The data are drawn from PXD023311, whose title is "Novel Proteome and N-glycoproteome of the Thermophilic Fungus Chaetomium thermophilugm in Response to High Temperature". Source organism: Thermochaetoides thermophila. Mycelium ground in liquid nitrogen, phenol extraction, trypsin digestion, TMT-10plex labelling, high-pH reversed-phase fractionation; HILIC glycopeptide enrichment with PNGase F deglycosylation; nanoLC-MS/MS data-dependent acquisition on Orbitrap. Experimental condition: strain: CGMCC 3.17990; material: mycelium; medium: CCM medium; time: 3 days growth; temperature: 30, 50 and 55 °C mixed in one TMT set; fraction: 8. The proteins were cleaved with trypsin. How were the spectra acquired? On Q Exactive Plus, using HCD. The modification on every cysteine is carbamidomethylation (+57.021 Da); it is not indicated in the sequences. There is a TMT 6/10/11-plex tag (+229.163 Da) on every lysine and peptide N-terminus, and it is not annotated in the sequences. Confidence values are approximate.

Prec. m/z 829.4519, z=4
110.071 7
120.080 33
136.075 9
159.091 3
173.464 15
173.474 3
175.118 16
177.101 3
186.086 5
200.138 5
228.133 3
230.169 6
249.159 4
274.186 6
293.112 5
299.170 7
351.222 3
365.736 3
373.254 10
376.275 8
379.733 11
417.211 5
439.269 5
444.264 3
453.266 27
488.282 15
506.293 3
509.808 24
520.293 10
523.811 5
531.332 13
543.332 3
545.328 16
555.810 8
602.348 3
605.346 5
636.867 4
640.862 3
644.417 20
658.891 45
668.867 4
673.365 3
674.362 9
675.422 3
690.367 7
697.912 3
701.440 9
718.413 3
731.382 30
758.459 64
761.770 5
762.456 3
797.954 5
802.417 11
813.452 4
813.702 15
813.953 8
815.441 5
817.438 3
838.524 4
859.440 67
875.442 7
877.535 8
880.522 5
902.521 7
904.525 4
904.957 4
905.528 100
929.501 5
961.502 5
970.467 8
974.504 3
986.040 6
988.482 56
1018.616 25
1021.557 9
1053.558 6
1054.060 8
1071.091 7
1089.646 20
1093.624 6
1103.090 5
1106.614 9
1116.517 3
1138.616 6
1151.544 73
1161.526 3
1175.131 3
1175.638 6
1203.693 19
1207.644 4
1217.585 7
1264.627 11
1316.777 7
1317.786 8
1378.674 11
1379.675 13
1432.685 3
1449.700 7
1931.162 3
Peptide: VDVM[Oxidation]IVHAVALLDELDKELNVM[Oxidation]AMR - 0.60 or VDVM[Oxidation]IVHAVALLDELDKELNVMAM[Oxidation]R - 0.30
Localization is not certain.
Protein's organism: Chaetomium thermophilum | Observed mass: 3313.778 Da
Marked peaks under the best match:
110.071 imm(H)
175.118 y1
230.169 whole tag
444.264 b2
520.293 b7^2
543.332 b3
555.810 b8^2
605.346 b9^2
636.867 y9-64^2
640.862 b10^2
668.867 y9^2
690.367 b4
813.452 prec-64^4
838.524 b6-64
902.521 b6
904.957 y13^2
929.501 y14-64^2
961.502 y14^2
1021.557 y16-64^2
1053.558 y16^2
1054.060 y16^2 13C
1071.091 y17-64^2
1103.090 y17^2
1106.614 y18-64^2
1138.616 y18^2